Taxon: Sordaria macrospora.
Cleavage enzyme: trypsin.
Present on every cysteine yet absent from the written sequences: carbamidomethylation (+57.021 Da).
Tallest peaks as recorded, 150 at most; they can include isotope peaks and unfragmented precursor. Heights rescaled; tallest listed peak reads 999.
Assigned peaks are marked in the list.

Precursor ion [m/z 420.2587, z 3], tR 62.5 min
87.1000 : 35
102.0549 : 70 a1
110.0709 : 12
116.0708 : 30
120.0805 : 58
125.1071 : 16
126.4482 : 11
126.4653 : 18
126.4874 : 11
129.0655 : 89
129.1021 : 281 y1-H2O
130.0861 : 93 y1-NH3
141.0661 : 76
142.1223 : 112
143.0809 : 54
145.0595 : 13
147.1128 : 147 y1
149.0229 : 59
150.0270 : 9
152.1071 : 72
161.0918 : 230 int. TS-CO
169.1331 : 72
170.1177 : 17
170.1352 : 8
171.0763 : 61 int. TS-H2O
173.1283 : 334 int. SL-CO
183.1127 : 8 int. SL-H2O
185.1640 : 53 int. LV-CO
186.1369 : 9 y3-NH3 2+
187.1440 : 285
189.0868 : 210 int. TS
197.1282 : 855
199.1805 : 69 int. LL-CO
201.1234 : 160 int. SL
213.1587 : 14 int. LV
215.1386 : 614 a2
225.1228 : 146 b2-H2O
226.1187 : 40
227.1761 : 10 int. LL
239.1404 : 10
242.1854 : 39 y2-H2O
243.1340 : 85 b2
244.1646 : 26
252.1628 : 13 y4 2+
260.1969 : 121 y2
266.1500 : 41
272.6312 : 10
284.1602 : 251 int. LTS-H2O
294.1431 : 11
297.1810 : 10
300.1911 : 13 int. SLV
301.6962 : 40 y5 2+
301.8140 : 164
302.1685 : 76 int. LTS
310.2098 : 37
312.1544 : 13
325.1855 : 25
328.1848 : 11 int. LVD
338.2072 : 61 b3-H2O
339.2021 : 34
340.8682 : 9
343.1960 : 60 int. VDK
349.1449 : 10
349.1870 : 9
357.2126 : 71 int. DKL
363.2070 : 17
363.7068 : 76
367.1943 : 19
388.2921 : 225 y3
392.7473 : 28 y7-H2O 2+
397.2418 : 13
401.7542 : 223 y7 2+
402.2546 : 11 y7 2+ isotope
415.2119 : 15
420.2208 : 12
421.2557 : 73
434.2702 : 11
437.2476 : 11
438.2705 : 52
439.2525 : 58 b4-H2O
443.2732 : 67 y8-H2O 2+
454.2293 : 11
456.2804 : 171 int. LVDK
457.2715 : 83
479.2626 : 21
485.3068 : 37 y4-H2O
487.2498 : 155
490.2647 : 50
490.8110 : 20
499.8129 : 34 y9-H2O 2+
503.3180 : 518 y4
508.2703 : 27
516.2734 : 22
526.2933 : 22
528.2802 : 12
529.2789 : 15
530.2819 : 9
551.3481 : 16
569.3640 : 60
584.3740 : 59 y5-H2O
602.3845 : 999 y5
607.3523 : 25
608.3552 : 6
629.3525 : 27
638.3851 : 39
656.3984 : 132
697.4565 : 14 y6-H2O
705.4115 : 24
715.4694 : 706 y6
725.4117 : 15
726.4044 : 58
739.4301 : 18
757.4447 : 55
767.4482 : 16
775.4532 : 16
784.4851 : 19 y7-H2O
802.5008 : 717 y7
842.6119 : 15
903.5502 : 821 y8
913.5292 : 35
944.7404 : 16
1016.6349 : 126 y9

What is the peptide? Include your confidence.
  ELLTSLVDKLK (near certain, 99%)

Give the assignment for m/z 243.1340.
Assignment for m/z 243.1340: b2, i.e. the first 2 residues (EL), charge 1+.